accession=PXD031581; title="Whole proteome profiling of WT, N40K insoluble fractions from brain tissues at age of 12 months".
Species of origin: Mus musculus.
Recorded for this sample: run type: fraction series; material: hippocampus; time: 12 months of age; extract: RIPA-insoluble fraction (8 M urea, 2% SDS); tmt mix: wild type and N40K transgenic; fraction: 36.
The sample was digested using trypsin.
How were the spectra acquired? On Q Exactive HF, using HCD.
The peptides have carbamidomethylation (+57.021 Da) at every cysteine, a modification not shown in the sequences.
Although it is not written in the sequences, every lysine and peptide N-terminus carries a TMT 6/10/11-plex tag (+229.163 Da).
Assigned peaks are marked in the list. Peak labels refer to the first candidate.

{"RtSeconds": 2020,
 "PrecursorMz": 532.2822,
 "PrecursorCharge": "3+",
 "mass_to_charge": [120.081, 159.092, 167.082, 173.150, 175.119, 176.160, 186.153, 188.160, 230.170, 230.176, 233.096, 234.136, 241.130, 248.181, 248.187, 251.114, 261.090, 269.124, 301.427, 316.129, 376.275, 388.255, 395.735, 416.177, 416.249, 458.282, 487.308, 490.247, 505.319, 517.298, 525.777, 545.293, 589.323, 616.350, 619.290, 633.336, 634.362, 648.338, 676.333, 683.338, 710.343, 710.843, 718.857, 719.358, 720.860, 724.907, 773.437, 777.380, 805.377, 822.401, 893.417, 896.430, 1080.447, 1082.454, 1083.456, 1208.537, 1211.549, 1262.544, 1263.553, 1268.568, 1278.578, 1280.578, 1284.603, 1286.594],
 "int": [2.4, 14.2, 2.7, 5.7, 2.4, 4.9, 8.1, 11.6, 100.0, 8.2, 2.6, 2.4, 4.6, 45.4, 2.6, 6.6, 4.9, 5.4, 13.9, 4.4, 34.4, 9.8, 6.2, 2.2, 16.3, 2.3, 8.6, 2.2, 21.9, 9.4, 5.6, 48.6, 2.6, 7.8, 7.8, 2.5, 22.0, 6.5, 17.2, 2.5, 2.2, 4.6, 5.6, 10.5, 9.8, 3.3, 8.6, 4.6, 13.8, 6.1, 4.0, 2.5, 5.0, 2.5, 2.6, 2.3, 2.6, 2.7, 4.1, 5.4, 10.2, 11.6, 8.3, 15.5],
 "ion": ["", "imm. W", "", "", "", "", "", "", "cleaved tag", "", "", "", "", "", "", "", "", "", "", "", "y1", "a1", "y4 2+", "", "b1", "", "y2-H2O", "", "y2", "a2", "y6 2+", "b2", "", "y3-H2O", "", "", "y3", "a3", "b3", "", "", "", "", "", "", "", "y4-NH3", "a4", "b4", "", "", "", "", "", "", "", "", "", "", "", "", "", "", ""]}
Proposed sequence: WEMEREEK
Match probability: 0.99
Other possibilities: none close
Formula: C64[13C]8H113N15[15N]2O21S
Monoisotopic mass: 1593.8227 Da
Matched intensity: 56%
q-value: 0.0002
Organism: Mus musculus
Neutral mass: 1593.825 Da